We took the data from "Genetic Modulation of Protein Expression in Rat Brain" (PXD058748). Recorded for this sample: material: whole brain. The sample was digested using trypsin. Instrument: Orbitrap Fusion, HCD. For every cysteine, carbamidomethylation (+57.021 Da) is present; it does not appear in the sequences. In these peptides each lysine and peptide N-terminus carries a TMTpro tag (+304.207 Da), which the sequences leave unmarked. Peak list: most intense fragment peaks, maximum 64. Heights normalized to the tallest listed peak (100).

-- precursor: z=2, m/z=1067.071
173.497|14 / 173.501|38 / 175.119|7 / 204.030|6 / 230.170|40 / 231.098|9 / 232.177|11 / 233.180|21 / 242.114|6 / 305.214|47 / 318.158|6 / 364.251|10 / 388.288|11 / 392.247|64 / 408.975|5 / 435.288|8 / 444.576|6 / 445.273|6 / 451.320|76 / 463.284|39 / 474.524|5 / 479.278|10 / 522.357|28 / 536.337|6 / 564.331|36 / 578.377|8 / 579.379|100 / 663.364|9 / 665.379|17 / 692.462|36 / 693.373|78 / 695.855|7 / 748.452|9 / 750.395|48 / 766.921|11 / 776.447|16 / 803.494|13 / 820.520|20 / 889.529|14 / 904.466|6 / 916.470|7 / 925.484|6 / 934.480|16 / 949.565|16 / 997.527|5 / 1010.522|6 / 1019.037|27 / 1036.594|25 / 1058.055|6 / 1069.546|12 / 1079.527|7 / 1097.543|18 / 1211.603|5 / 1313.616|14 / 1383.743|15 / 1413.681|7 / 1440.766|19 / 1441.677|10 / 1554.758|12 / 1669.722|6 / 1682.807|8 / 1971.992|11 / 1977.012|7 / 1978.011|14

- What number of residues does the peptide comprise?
  It has 15 residues.

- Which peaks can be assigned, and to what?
  231.098  int. TE
242.114  int. GPS
305.214  whole tag
364.251  a1
392.247  b1
435.288  a2
445.273  b2-H2O
451.320  y1
463.284  b2
522.357  y2
536.337  a3
564.331  b3
579.379  y3
665.379  a4
692.462  y4
693.373  b4
750.395  b5
803.494  y5-NH3
820.520  y5
916.470  b7-H2O
934.480  b7
949.565  y6
1036.594  y7
1058.055  prec-H2O(2+)
1069.546  a8
1079.527  b8-H2O
1097.543  b8
1313.616  b10
1383.743  y10
1413.681  a11
1440.766  y11
1441.677  b11
1554.758  b12
1682.807  b14

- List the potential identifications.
  SATEGPSYSEQLGAK
Probability correct: 0.99

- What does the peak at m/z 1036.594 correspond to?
  m/z: 1036.594 | Ion: y7 | Description: the last 7 residues (SEQLGAK), charge 1+

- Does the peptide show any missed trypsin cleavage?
  No.

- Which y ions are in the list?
  y1, y2, y3, y4, y5, y6, y7, y10 and y11.